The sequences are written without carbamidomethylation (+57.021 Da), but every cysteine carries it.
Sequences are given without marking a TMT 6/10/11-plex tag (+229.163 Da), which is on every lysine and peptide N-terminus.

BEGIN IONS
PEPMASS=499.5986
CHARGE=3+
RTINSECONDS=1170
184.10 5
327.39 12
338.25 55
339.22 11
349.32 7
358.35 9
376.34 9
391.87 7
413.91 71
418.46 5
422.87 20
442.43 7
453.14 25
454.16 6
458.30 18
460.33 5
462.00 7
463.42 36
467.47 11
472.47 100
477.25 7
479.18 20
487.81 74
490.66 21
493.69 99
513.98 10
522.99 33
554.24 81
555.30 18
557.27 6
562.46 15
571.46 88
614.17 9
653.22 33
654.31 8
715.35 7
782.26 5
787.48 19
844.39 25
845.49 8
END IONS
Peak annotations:
y5++	327.39
y2	338.25
b5-H2O++	349.32
b5++	358.35
y6++	391.87
b6-H2O++	413.91
b6++	422.87
y7++	442.43
y3	453.14
y3 isotope	454.16
b2	458.30
b7-H2O++	463.42
b7++	472.47
precursor-H2O+++	493.69
b8-H2O++	513.98
b8++	522.99
y4	554.24
y4 isotope	555.30
b3	557.27
b9-H2O++	571.46
b4	614.17
y5	653.22
y5 isotope	654.31
b5	715.35
y6	782.26
b6	844.39
b6 isotope	845.49
Leading candidate: VEVGTEVTDYR (0.99)
Precursor mass error: +1.2 ppm | Matched intensity: 79% | Cleavages seen: 8 of 10 | Protein's organism: Homo sapiens | Residues whose order the peaks leave open: V1-E2, Y10-R11

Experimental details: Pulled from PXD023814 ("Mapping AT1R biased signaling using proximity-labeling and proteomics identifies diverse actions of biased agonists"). The sample was sourced from Homo sapiens. The proteins were cleaved with trypsin. Precursors were fragmented using CID. Fragment tolerance: 0.5 m/z.